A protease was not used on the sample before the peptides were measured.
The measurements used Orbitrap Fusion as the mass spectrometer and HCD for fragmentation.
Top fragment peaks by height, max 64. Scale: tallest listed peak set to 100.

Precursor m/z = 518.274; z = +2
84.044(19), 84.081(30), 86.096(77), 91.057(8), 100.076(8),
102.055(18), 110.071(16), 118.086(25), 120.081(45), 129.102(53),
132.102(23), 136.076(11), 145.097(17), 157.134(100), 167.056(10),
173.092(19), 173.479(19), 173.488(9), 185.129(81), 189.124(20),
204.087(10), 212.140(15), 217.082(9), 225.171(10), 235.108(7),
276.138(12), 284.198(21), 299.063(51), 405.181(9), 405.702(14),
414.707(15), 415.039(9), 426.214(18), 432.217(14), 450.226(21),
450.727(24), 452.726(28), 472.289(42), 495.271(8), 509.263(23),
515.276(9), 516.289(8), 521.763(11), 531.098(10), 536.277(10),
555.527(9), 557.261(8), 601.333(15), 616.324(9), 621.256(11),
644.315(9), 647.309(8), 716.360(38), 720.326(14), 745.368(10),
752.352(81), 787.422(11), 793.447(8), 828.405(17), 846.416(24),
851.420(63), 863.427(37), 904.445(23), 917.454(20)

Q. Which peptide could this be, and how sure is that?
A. ALVSEM(+15.99)KEL
Probability: 99%

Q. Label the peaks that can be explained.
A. imm. E-H2O 84.044; imm. K-NH3 84.081; imm. L/I 86.096; imm. E 102.055; y1 132.102; a2 157.134; b2 185.129; b3 284.198; internal EM(+15.99)K 405.181; y7^2 426.214; b8^2 452.726; y4 536.277; b6 647.309; y6 752.352; y7-CH4SO 787.422; y7 851.420; b8 904.445
Likely interfering peptide: RLMNETTAV, 2+, precursor 517.77. Ions: y1 118.086; y2 189.124; b4 515.276; b6 745.368; b7 846.416; b8 917.454